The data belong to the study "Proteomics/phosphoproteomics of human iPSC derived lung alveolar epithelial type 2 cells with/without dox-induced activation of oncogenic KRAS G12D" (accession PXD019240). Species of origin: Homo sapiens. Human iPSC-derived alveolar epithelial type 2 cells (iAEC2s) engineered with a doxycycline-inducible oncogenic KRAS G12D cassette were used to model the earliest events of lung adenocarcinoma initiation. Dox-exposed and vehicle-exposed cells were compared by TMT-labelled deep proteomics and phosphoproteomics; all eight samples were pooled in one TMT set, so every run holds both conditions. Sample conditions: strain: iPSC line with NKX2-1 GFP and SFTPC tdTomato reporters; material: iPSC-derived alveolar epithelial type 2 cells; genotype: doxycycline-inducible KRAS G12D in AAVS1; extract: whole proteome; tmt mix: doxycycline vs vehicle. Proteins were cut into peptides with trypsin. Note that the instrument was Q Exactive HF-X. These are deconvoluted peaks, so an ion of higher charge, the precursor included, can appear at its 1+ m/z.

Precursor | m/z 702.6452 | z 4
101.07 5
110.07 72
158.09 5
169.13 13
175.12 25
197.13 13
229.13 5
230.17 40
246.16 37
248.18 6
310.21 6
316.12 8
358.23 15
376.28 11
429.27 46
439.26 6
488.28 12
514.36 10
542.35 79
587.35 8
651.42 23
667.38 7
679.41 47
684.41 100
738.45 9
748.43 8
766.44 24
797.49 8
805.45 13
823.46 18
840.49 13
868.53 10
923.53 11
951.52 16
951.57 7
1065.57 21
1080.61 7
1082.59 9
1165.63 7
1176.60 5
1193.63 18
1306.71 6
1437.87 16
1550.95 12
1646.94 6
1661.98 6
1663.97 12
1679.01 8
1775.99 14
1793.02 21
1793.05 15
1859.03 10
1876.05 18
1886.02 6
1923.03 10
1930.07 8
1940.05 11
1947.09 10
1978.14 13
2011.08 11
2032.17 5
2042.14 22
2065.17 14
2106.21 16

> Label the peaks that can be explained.
m/z 101.07: Imm-Q
m/z 110.07: Imm-H
m/z 158.09: y(1)-NH3
m/z 169.13: int(PV-CO)
m/z 175.12: y(1)
m/z 197.13: int(PV)
m/z 229.13: y(2)-NH3
m/z 230.17: intact tag
m/z 246.16: y(2)
m/z 310.21: int(IPV)
m/z 358.23: b(1)
m/z 429.27: b(2)
m/z 439.26: int(PVLE)
m/z 488.28: y(4)
m/z 514.36: a(3)
m/z 542.35: b(3)
m/z 587.35: y(5)
m/z 651.42: a(4)
m/z 667.38: y(6)-NH3
m/z 679.41: b(4)
m/z 684.41: y(6)
m/z 738.45: a(5)
m/z 748.43: b(5)-H2O
m/z 766.44: b(5)
m/z 797.49: y(7)
m/z 805.45: b(6)-H2O
m/z 823.46: b(6)
m/z 868.53: y(8)
m/z 923.53: a(7)
m/z 951.52: b(7)
m/z 951.57: y(9)-CH4SO
m/z 1065.57: b(8)
m/z 1080.61: y(10)-CH4SO
m/z 1165.63: a(9)
m/z 1176.60: b(9)-NH3
m/z 1193.63: b(9)
m/z 1306.71: b(10)
m/z 1437.87: y(11)-CH4SO
m/z 1550.95: y(12)-CH4SO
m/z 1646.94: b(11)-NH3
m/z 1663.97: b(11)
m/z 1679.01: y(13)-CH4SO
m/z 1775.99: b(12)-NH3
m/z 1793.02: b(12)
m/z 1793.05: y(14)-CH4SO
m/z 1876.05: b(13)-CH4SO
m/z 1923.03: b(13)-NH3
m/z 1940.05: b(13)
m/z 1947.09: b(14)-CH4SO
m/z 1978.14: y(16)-CH4SO
m/z 2011.08: b(14)
m/z 2042.14: y(16)
m/z 2065.17: y(17)-CH4SO

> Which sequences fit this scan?
(+229.16)-QALHSGQNQLK(+229.16)EM(+15.99)AIPVLEAR 0.99

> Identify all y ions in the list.
y1, y2, y4, y5, y6, y7, y8 and y16.